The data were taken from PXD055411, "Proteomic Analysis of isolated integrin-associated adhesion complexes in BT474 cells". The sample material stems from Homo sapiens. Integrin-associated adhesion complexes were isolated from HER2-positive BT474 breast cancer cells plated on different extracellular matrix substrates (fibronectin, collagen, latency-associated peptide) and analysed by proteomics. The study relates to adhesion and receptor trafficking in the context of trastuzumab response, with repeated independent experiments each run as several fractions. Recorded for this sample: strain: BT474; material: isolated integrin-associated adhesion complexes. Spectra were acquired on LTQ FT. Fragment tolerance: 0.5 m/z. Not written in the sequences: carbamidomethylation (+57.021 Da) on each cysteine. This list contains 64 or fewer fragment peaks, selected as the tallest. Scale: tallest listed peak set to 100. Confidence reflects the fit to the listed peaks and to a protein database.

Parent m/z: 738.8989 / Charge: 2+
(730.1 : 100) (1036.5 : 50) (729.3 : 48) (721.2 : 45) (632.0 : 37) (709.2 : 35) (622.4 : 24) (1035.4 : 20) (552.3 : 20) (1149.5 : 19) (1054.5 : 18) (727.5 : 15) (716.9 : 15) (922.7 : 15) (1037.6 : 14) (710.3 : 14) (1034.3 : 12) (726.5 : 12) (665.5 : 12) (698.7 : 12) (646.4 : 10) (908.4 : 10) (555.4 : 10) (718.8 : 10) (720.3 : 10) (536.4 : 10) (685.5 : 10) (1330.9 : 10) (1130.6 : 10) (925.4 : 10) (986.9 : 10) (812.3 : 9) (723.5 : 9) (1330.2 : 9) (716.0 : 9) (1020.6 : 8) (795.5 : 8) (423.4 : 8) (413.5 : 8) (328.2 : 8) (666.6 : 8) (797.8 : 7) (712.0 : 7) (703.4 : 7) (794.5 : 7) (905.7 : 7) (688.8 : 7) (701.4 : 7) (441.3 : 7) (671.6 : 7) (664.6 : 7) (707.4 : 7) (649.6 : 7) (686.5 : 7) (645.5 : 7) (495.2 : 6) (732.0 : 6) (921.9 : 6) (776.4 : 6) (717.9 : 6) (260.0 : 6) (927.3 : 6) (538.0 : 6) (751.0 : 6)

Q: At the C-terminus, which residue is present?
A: Lysine (K).

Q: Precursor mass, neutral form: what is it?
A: It comes to 1475.783 Da, via (m/z − 1.00728) × 2.

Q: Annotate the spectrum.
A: b3 at 328.2, y3 or b4-H2O at 423.4, b4 at 441.3, y4 at 552.3, b5 at 555.4, y10^2+ at 632.0, y5 at 665.5, prec-H2O^2+ at 730.1, y6-H2O at 776.4, b7-NH3 at 795.5, b7 at 812.3, b8-NH3 at 908.4, y7 at 922.7, b8 at 925.4, y8 at 1036.5, b9 at 1054.5, y9 at 1149.5

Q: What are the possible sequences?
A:
* VDLLNQEIEFLK(ox), probability 99%

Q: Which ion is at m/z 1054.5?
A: At m/z 1054.5: b9, corresponding to the first 9 residues (VDLLNQEIE), charge 1+.

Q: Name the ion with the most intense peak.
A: m/z 730.1, ion prec-H2O^2+, the whole peptide after loss of water.

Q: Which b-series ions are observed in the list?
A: b3, b4, b5, b7, b8 and b9.

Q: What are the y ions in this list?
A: y4, y5, y7, y8, y9 and y10.